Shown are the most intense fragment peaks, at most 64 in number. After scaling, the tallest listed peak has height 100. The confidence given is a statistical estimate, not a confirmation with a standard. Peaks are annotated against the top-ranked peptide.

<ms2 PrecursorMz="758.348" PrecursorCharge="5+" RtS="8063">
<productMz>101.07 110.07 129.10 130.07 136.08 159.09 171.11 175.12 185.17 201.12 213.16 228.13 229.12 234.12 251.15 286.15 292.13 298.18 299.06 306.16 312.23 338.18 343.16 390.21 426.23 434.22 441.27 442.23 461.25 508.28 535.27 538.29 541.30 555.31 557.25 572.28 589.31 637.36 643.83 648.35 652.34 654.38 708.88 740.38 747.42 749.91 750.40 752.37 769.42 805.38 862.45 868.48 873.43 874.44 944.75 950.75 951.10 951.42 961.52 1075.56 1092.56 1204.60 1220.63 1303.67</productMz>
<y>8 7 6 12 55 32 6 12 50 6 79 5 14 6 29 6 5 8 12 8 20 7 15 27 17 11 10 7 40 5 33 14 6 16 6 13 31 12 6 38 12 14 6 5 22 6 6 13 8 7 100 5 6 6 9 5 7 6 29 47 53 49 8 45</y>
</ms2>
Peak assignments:
* 175.12 = y1+
* 390.21 = y4+
* 461.25 = y5+
* 589.31 = y6+
* 752.37 = y7+
* 251.15 = b2+
* 338.18 = b3+
* 508.28 = b5+
* 572.28 = y6-NH3+
* 286.15 = y6-H2O++
* 101.07 = immonium Q
* 110.07 = immonium H
* 136.08 = immonium Y
* 159.09 = immonium W
Assignment: LHSLGPEDEGVYHCAPSAWVQHADYSWYQAGSAR [90%]
Modified residues: none; Monoisotopic mass: 3786.6910 Da; Matched intensity: 24%; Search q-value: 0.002; Organism: Homo sapiens; Order not fixed by the main ion series: L1-H2, L4-G5, P6-W27, G31-A33

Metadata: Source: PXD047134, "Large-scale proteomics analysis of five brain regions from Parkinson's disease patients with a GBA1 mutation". Sample source (organism): Homo sapiens. Sample details: material: brain tissue; clinical group: idiopathic Parkinson's disease. The digest was prepared with trypsin. Acquisition: HCD on Q Exactive HF.